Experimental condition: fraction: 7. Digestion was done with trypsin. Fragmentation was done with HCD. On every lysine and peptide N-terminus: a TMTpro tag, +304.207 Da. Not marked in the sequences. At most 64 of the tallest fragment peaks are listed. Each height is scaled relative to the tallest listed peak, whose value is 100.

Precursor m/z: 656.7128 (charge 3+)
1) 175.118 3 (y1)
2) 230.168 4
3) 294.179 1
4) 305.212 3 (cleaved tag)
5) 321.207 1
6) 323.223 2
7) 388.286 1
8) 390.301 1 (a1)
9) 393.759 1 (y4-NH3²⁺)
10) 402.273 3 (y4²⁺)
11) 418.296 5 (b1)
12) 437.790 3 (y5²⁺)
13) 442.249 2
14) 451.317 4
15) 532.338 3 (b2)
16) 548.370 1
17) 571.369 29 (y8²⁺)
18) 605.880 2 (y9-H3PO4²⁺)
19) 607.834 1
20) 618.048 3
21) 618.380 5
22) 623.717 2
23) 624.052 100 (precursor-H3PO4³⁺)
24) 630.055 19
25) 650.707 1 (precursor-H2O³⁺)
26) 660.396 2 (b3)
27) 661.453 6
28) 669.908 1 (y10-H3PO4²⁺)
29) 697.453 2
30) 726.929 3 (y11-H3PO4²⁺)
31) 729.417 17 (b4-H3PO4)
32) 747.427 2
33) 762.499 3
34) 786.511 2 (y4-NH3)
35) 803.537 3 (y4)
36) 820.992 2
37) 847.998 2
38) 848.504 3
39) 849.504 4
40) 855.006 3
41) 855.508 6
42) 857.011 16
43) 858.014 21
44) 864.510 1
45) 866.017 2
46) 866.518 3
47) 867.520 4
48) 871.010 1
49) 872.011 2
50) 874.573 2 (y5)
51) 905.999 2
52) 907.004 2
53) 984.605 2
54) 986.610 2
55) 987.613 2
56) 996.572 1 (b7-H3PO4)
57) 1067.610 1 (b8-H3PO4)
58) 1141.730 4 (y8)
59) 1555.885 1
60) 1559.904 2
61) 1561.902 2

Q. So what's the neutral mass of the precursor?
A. Taking the proton mass 1.00728 off the m/z and then multiplying by 3 gives 1967.117 Da.

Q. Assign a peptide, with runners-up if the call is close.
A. LNQS(ph)PGLAPVKR (99%)

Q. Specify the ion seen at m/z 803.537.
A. The ion y4 accounts for m/z 803.537: the last 4 residues (PVKR), charge 1+.

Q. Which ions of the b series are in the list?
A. b1, b2 and b3.

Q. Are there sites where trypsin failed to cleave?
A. Uncut after K11; total 1.

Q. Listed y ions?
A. y1, y4, y5 and y8.